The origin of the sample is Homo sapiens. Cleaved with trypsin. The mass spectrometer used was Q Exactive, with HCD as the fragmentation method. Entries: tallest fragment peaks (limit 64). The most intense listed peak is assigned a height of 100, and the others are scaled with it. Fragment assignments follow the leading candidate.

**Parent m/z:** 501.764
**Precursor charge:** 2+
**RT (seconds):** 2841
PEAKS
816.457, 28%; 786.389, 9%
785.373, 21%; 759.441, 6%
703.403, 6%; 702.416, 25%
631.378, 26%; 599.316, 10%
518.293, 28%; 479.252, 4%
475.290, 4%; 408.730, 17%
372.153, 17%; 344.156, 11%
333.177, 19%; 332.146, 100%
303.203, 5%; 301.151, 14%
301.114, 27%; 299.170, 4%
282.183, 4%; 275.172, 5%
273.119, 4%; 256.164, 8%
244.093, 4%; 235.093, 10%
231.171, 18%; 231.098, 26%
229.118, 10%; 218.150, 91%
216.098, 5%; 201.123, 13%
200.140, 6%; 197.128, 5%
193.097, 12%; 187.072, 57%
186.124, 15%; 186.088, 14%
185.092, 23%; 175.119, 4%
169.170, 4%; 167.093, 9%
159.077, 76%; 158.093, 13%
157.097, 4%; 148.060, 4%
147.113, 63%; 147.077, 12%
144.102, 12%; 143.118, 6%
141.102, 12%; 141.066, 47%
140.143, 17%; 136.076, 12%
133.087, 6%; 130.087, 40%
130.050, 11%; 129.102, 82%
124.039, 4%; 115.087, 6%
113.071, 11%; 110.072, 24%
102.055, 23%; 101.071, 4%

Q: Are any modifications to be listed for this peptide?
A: Yes. Modification(s): carbamidomethylation on K6.

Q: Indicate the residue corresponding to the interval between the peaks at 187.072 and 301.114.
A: The spacing comes out at 114.042. That corresponds to asparagine (N), residue mass 114.043.

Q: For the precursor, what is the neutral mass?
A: 1001.513 Da, calculated as (m/z − 1.00728) × 2.

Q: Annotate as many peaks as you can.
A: y1 = 147.113; y2 = 218.150; y3 = 333.177; y4 = 518.293; y5 = 631.378; y6 = 702.416; y7 = 816.457; y7^2 = 408.730; b2 = 187.072; b3 = 301.114; b4 = 372.153; b7 = 785.373; y1-H2O = 129.102; y1-NH3 = 130.087; y2-H2O = 200.140; y2-NH3 = 201.123; a2 = 159.077; a3 = 273.119; a4 = 344.156; int(NA-CO) = 158.093; int(NA) = 186.088; int(EN-CO) = 216.098; int(EN) = 244.093; int(NAL) = 299.170; int(K(cam)D) = 301.151; imm(E) = 102.055

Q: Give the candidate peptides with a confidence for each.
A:
1) GENALK(cam)DAK 85%
2) none of these 15%

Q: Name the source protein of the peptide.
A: Keratin, type II cytoskeletal 1 (KRT1, P04264), residues 433 to 441.